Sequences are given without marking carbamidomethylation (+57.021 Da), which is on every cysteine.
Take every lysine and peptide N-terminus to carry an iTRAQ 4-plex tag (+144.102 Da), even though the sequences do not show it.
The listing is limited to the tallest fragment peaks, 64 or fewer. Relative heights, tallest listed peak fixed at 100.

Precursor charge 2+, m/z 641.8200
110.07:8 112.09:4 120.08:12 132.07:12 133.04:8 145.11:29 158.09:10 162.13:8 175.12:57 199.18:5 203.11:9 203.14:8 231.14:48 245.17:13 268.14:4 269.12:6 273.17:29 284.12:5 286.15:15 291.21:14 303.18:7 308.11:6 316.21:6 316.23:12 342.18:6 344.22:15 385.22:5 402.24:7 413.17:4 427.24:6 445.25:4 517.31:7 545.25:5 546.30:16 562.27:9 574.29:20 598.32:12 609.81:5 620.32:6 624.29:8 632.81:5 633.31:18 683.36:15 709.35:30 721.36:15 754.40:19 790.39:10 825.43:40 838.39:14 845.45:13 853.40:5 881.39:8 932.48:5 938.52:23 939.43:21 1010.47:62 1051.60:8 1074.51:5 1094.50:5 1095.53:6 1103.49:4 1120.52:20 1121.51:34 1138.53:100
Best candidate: QATEFCVQR - firm, 99%
Mods: only the fixed ones
Molecular formula: C51[13C]3H87N16[15N]O17S
Intensity explained: 46%
Cleavages seen: 8 of 8
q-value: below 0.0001
Protein's organism: Mus musculus
Assigned peaks:
R-NH3 immonium 112.09
F immonium 120.08
C(cam) immonium 133.04
tag ion 145.11
y1-NH3+ 158.09
y1+ 175.12
a1+ 245.17
b1+ 273.17
y2-NH3+ 286.15
y2+ 303.18
a2+ 316.21
y3-NH3+ 385.22
y3+ 402.24
b3-H2O+ 427.24
b3+ 445.25
y4-NH3+ 545.25
a4+ 546.30
y4+ 562.27
b4+ 574.29
parent-H2O++ 632.81
parent-NH3++ 633.31
y5+ 709.35
b5+ 721.36
y6+ 838.39
a6+ 853.40
b6+ 881.39
y7+ 939.43
y8+ 1010.47

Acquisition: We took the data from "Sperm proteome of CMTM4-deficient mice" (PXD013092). The analysed material came from Mus musculus. Sample conditions: material: sperm; itraq mix: Cmtm4 knockout and wild type. Digestion of the proteins employed trypsin. Run on Q Exactive.